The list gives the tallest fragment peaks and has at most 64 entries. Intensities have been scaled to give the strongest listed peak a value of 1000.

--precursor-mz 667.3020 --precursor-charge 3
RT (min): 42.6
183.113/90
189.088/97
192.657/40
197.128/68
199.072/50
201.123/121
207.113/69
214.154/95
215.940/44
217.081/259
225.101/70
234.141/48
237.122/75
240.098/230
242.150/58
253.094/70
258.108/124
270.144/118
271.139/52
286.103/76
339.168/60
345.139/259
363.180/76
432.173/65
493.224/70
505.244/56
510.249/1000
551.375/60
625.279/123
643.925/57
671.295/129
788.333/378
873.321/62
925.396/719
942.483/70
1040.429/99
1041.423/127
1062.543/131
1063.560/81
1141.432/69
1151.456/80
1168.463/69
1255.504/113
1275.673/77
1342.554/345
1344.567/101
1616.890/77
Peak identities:
ion	m/z
y3	363.18
y4	510.25
y5	625.28
y6	788.33
y7	925.40
y8	1040.43
y9	1168.46
y10	1255.50
y11	1342.55
b2	201.12
y4-NH3	493.22
y9-NH3	1151.46
b2-H2O	183.11
b3-H2O	270.14
SE-CO internal	189.09
SE-H2O internal	199.07
QL-CO internal	214.15
SE internal	217.08
EQ-H2O internal	240.10
QL internal	242.15
DH internal	253.09
EQ internal	258.11
SEQ internal	345.14
SSEQ internal	432.17
Peptide: LSSEQLSSQDHYDFGMR
Reliability: 99%
Cleavages seen: 10 of 16 | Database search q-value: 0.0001 | Neutral mass: 1998.884 Da | Order not shown by the fragments: L1-S2, S3-L6, G15-R17

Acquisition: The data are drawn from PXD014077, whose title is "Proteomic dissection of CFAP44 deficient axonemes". The sample is from Leishmania mexicana MHOM/GT/2001/U1103. Promastigotes extracted with 1% octylglucoside, then 1M NaCl; flagellar skeletons purified by sucrose gradient centrifugation; FASP tryptic digestion; LC-MS/MS on Q Exactive; label-free quantitation (SINQ). Sample conditions: strain: MHOM/GT/2001/U1103 Cas9 T7; material: flagellar skeletons (axonemes) of promastigotes; genotype: parental (Cas9 T7); extract: detergent- and salt-insoluble flagellar skeleton fraction. The sample was digested using trypsin. Measured on Q Exactive (HCD).